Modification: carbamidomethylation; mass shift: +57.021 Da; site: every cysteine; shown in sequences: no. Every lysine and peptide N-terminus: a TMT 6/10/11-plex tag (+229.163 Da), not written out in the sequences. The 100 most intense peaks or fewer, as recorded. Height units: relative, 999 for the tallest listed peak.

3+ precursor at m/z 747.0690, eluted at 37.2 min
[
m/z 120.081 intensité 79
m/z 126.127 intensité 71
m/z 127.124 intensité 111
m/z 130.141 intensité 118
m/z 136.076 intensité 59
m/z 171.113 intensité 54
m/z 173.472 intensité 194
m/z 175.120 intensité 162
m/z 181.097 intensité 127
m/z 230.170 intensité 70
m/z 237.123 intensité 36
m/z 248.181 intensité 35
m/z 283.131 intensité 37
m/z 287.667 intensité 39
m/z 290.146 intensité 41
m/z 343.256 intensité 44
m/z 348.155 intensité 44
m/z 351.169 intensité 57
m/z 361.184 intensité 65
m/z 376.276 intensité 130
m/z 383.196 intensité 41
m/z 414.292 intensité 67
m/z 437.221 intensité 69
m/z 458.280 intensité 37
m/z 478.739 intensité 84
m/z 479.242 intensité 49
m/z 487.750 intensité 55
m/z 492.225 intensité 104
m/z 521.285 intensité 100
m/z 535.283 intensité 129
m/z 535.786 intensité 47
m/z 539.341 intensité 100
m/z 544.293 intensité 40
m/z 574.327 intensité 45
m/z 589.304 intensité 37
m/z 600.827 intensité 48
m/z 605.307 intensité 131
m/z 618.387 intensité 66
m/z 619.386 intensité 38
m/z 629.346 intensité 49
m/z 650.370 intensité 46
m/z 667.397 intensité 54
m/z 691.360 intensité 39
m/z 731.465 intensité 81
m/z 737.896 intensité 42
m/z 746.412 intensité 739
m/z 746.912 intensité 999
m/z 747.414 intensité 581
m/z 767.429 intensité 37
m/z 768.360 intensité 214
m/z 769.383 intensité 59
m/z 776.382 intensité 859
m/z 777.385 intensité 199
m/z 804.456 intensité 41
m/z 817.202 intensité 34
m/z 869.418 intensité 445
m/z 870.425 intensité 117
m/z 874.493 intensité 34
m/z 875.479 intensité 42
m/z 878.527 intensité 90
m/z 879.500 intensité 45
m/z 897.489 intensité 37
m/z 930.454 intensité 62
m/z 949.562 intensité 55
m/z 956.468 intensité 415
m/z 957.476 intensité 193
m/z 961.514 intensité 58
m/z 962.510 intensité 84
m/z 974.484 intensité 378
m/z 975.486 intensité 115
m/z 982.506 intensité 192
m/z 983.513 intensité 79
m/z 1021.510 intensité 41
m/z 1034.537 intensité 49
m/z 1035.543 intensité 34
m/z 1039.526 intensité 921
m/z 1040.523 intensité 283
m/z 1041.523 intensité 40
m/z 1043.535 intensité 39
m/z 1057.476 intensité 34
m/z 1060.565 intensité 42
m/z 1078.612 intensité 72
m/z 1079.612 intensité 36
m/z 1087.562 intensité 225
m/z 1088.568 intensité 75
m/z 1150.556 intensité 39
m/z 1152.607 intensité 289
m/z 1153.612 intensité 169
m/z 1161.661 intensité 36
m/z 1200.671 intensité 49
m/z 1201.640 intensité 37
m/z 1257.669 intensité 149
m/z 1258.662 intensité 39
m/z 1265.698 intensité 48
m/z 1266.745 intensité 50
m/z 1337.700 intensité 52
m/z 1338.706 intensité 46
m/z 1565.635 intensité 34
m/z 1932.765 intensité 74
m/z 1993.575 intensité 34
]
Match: LACSDPTLLGITYLMADR
Probability: 0.90
Close rivals: none close
Mods: only the fixed ones | Calculated monoisotopic mass: 2238.1591 Da | Share of listed intensity explained: 55% | Backbone bonds with an ion: 15 of 17 | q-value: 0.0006 | Precursor neutral mass: 2238.185 Da
Peak identities: 175.12 y1, 290.15 y2, 361.18 y3, 181.10 y3(2+), 492.23 y4, 605.31 y5, 768.36 y6, 869.42 y7, 982.51 y8, 1039.53 y9, 1152.61 y10, 1265.70 y11, 343.26 b1, 414.29 b2, 574.33 b3, 776.38 b5, 974.48 b7, 1087.56 b8, 1200.67 b9, 1257.67 b10, 1021.51 y9-H2O, 956.47 b7-H2O, 171.11 internal LG, 136.08 immonium Y, 230.17 whole tag, 126.13 reporter ion, 127.12 reporter ion, 130.14 reporter ion, 777.39 b5 13C, 870.43 y7 13C, 957.48 b7-H2O 13C, 975.49 b7 13C, 983.51 y8 13C, 1040.52 y9 13C, 1041.52 y9 13C2, 1088.57 b8 13C, 1153.61 y10 13C, 1258.66 b10 13C

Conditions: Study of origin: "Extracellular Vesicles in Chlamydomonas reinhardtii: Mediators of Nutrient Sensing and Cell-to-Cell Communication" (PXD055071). The sample comes from Chlamydomonas reinhardtii. The peptides come from proteins digested with trypsin. The mass spectrometer used was Orbitrap Fusion, with HCD as the fragmentation method.